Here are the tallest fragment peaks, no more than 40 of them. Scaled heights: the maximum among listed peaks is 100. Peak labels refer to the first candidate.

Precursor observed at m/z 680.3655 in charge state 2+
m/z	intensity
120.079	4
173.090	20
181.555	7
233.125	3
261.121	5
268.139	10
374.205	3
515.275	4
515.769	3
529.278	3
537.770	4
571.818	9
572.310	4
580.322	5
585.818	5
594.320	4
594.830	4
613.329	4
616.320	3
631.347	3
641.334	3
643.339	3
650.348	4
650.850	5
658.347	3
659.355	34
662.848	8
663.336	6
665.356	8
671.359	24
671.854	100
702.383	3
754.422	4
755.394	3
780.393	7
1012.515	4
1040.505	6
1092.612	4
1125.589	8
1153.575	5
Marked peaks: {"y2": 173.090, "y6": 702.383, "y9": 1092.612, "b2": 268.139, "b5": 658.347, "b8(2+)": 537.770, "b9(2+)": 594.320, "b8-NH3(2+)": 529.278, "b9-NH3(2+)": 585.818, "prec-H2O(2+)": 671.359, "prec-NH3(2+)": 671.854, "PY-CO internal": 233.125, "PY internal": 261.121, "PYL internal": 374.205, "imm F": 120.079}
Possible peptides:
1. (pyro)-QRFSRRPYLPG, 0.85
2. none of these, 0.15
Chemical formula: C62H94N20O15 | Precursor error: -3.2 ppm | Backbone bonds with an ion: 4 of 10 | Taxon: Homo sapiens | Order taken from the database: Q1-R2, F3-R5, R6-Y8, P10-G11

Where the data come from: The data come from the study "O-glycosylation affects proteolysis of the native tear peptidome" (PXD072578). The sample under study is from Homo sapiens. Tear proteins reduced (DTT) and alkylated (IAA), passed through 10 kDa filter; filtrate peptides desalted on Strata-X SPE; nanoLC on Ultimate3000 with Orbitrap Eclipse, HCD-product-dependent ETD/EThcD; Byonic search. Conditions of this sample: material: tear fluid; extract: endogenous peptides (10 kDa filtrate). No protease digestion was performed before the peptides were measured. Spectra were recorded on Orbitrap Eclipse using HCD fragmentation.